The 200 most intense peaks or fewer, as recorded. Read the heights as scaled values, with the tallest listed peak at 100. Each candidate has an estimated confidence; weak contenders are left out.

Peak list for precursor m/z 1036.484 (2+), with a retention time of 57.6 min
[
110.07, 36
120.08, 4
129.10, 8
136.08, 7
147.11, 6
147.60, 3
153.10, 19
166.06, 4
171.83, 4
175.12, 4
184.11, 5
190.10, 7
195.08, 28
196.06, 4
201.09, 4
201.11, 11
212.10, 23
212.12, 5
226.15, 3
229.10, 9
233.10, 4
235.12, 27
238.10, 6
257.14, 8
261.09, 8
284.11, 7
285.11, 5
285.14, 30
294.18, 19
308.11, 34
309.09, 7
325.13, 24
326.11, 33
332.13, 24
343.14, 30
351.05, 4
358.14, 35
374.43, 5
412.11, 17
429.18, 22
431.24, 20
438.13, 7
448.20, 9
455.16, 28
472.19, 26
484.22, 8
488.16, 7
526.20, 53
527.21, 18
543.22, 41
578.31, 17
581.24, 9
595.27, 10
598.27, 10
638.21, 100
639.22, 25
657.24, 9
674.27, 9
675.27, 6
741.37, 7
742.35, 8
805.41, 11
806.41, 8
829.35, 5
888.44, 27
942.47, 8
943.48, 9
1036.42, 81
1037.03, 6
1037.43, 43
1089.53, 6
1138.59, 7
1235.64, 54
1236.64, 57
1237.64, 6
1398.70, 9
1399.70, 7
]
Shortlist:
1. NPMEAMYPHIFYFHFK 0.99
Calculated mass: 2070.9484 Da
Measured neutral mass: 2070.953 Da
Ion assignments:
* 110.07 = immonium H
* 120.08 = immonium F
* 129.10 = y1-H2O
* 136.08 = immonium Y
* 147.11 = y1
* 184.11 = a2
* 195.08 = b2-NH3
* 201.09 = int(EA)
* 201.11 = int(PM-CO)
* 212.10 = b2
* 229.10 = int(PM)
* 233.10 = int(ME-CO)
* 235.12 = int(PH)
* 257.14 = int(FH-CO)
* 261.09 = int(ME)
* 285.14 = int(FH)
* 294.18 = y2
* 325.13 = b3-H2O
* 326.11 = b3-NH3
* 332.13 = int(MEA)
* 343.14 = b3
* 358.14 = int(PME)
* 429.18 = int(PMEA)
* 431.24 = y3
* 448.20 = int(YFH)
* 455.16 = b4-NH3
* 472.19 = b4
* 526.20 = b5-NH3
* 527.21 = b5-NH3 isotope
* 543.22 = b5
* 578.31 = y4
* 595.27 = int(FYFH)
* 657.24 = b6-NH3
* 674.27 = b6
* 675.27 = b6 isotope
* 741.37 = y5
* 805.41 = int(PHIFYF)
* 806.41 = int(PHIFYF) isotope
* 888.44 = y6
* 1138.59 = y8
* 1235.64 = y9
* 1236.64 = y9 isotope
* 1237.64 = y9 2nd isotope
* 1398.70 = y10
* 1399.70 = y10 isotope

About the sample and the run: Sample origin: Homo sapiens. Proteins were proteolysed with trypsin. The peptide ions were fragmented by HCD.